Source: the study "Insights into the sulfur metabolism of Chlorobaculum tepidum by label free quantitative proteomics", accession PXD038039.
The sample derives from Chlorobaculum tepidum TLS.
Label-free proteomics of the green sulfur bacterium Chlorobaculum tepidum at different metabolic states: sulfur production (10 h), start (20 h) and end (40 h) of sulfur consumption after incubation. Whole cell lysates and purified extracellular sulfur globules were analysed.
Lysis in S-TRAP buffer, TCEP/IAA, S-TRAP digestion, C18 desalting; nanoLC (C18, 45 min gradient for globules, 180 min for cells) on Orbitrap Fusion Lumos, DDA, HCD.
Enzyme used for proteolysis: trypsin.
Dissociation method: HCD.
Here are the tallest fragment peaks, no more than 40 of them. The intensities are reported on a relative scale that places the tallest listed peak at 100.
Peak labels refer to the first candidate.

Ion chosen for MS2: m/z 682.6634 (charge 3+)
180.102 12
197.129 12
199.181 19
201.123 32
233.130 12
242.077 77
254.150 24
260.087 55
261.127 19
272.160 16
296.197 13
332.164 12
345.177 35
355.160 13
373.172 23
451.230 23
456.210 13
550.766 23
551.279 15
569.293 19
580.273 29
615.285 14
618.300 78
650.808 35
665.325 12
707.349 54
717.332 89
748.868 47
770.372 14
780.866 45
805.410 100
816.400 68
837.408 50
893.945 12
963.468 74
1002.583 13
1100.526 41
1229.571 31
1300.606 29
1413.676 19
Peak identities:
ion	m/z
int. LM(+15.99)-28	233.130
b3-18	242.077
b3	260.087
int. LM(+15.99)	261.127
int. M(+15.99)LA	332.164
a4	345.177
b4-18	355.160
b4	373.172
y3	451.230
y8^2+	550.766
b6-64	569.293
y4	580.273
y9^2+	615.285
y10^2+	650.808
b12^2+	665.325
y11^2+	707.349
y5	717.332
y12-64^2+	748.868
y12^2+	780.866
y13-64^2+	805.410
y6	816.400
y13^2+	837.408
y14^2+	893.945
y7	963.468
y8	1100.526
y9	1229.571
y10	1300.606
Suggested sequence: GSDILM(+15.99)LAEHFVHEFER (confidence 0.99)
Elemental formula: C91H136N24O28S | Matched intensity: 79% | Cleavages seen: 12 of 16 | Species: Chlorobaculum tepidum | Precursor neutral mass: 2044.968 Da | Order not fixed by the main ion series: G1-D3, F15-R17